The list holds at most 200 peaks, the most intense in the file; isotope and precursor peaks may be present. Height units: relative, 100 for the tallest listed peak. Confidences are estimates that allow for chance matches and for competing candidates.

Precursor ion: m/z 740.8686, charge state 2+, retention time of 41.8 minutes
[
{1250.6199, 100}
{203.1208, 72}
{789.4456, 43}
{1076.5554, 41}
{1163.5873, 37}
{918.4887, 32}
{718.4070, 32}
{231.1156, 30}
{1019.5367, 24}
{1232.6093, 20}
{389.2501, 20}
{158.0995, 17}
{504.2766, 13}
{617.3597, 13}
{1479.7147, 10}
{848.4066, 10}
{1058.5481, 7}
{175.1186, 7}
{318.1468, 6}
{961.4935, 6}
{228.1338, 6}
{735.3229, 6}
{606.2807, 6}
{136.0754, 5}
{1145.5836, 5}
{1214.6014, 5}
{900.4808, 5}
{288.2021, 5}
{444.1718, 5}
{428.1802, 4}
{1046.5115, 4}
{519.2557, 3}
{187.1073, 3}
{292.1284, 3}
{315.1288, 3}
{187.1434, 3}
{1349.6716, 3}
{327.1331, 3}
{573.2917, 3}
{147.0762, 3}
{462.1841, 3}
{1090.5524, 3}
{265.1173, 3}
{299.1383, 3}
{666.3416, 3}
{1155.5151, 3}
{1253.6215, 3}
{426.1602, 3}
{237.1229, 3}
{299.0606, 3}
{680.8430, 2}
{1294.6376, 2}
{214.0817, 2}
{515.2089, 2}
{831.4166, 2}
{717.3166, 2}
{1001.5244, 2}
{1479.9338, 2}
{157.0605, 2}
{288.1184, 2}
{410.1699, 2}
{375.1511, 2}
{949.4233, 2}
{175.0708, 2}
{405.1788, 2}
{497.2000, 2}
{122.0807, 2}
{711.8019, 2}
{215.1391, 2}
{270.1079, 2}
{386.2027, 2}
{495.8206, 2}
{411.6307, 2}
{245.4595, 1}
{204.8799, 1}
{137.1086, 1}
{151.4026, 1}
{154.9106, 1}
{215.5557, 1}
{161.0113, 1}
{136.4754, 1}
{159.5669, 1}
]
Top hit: MVSSGTEATLDTLR (prob. 99%)
PTMs: none | Calculated mass: 1479.7239 Da | Mass error: -0.9 ppm | Matched intensity: 77% | Order not fixed by the main ion series: M1-V2
What each peak is:
y12	1250.6199
a2	203.1208
y7	789.4456
y10	1076.5554
y11	1163.5873
y8	918.4887
y6	718.4070
b2	231.1156
y9	1019.5367
y12-H2O	1232.6093
y3	389.2501
y4	504.2766
y5	617.3597
y10-H2O	1058.5481
y1	175.1186
b3	318.1468
y11-H2O	1145.5836
y8-H2O	900.4808
y2	288.2021
internal-VS	187.1073
internal-TL-CO	187.1434
y11-H2O²⁺	573.2917
internal-SS-CO	147.0762
y13-H2O²⁺	666.3416
y9-H2O	1001.5244
internal-SS-H2O	157.0605
internal-GTE	288.1184
internal-SGTE	375.1511
internal-SS	175.0708
b4	405.1788
internal-TL	215.1391
internal-GTE-H2O	270.1079

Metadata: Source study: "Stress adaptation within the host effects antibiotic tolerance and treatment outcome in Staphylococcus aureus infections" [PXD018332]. The sample is from Staphylococcus aureus. Recorded for this sample: extract: insoluble protein fraction, trypsin digest. Cleaved with trypsin. Measurements were performed with Q Exactive as the instrument.